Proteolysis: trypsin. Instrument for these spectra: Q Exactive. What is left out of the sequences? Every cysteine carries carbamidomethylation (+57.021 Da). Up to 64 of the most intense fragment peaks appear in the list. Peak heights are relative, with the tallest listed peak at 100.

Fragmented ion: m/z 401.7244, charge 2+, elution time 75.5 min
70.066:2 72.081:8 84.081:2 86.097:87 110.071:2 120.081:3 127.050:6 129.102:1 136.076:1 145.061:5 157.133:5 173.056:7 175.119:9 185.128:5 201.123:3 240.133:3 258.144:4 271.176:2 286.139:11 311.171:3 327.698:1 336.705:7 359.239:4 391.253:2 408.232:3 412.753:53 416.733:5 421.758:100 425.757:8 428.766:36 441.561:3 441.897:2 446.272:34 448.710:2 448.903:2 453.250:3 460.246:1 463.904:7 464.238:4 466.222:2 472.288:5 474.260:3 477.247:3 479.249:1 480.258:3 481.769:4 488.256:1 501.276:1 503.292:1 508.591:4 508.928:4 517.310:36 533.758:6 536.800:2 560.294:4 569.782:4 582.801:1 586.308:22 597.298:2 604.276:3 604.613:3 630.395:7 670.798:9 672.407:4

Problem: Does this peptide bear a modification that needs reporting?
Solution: No, nothing to report.

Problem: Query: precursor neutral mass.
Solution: 801.434 Da; that is (m/z − 1.00728) times 2.

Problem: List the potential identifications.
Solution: GDLASALR
Assignment confidence: very strong

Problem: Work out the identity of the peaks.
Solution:
- y1, 175.12
- y3, 359.24
- y4, 446.27
- y5, 517.31
- y6, 630.40
- b2, 173.06
- b3, 286.14
- y2-NH3, 271.18
- a2, 145.06
- a3, 258.14
- imm L/I, 86.10